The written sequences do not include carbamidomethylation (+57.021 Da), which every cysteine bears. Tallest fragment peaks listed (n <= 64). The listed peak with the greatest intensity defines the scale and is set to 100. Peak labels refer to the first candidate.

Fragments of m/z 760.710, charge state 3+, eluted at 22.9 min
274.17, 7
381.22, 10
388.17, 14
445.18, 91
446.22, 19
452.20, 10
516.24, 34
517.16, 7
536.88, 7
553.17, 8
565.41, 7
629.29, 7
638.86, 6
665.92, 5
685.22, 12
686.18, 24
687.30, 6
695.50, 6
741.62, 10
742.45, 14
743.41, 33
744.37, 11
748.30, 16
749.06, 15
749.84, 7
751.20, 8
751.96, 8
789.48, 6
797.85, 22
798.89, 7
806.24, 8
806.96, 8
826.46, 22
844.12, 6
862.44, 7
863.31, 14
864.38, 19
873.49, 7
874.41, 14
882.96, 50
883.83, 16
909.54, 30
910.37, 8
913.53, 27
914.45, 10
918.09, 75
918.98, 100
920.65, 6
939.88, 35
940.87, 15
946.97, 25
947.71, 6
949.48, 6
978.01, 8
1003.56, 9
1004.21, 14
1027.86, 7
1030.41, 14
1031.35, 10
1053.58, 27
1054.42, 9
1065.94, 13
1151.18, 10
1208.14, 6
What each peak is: 274.17 -> y2 | 388.17 -> y3 | 445.18 -> y4 | 516.24 -> y5 | 629.29 -> y6 | 743.41 -> y8 | 874.41 -> y9 | 536.88 -> y11²⁺ | 565.41 -> y12²⁺ | 638.86 -> y13²⁺ | 920.65 -> y19²⁺ | 978.01 -> y20²⁺ | 882.96 -> b18²⁺ | 918.09 -> b19²⁺ | 946.97 -> b20²⁺ | 1004.21 -> b21²⁺ | 1053.58 -> b22²⁺ | 909.54 -> b19-H2O²⁺ | 686.18 -> b7 or y7 | 797.85 -> y16²⁺ or b16²⁺ | 826.46 -> b17²⁺ or b9-H2O | 446.22 -> y4 iso1 | 517.16 -> y5 iso1 | 744.37 -> y8 iso1
Top candidate: ILVDTGSGTCFGPTMGGLAGNVR (99%)
Molecular formula: C96H158N28O32S2
Measured neutral mass: 2279.108 Da

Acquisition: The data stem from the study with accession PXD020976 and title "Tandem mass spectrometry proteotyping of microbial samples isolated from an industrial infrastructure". Microbial isolates from water of two industrial radionuclide storage pools were cultured and identified by tandem mass spectrometry proteotyping (phylopeptidomics). Each isolate proteome was analysed to determine its taxonomy, with no experimental comparison between conditions. Cleavage enzyme: trypsin. MS/MS acquired on LTQ Orbitrap. The fragment scans are low resolution (about ±0.5 m/z).